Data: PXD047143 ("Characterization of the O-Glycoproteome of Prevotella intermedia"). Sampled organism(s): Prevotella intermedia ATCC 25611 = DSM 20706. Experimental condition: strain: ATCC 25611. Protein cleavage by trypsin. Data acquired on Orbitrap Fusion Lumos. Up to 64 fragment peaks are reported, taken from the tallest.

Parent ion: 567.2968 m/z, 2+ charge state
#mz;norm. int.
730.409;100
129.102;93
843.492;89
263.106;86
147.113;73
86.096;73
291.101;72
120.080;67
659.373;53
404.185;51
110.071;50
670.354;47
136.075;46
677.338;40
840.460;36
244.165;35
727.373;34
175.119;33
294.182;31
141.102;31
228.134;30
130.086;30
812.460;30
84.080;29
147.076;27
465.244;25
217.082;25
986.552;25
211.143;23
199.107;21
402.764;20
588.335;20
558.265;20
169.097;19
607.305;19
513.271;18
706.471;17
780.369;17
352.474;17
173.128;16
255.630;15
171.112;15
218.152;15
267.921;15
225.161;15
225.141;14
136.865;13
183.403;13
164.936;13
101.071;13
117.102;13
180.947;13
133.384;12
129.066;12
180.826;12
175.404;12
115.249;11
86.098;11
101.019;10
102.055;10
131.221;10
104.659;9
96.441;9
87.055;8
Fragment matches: 147.11 = y1 | 218.15 = y2 | 588.34 = y5 | 659.37 = y6 | 730.41 = y7 | 843.49 = y8 | 986.55 = y9 | 291.10 = b2 | 404.19 = b3 | 129.10 = y1-H2O | 130.09 = y1-NH3 | 263.11 = a2 | 84.08 = Imm-K-NH3 | 86.10 = Imm-L/I | 101.07 = Imm-Q | 102.06 = Imm-E
Best candidate: M[Oxidation]E[Methyl]LAALEQAK
Estimated confidence: strong
Modified residues: oxidation on M1 and methylation on E2; Formula: C48H84N12O17S; Bond coverage: 7 of 9; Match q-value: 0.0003; Residues whose order the peaks leave open: L6-Q8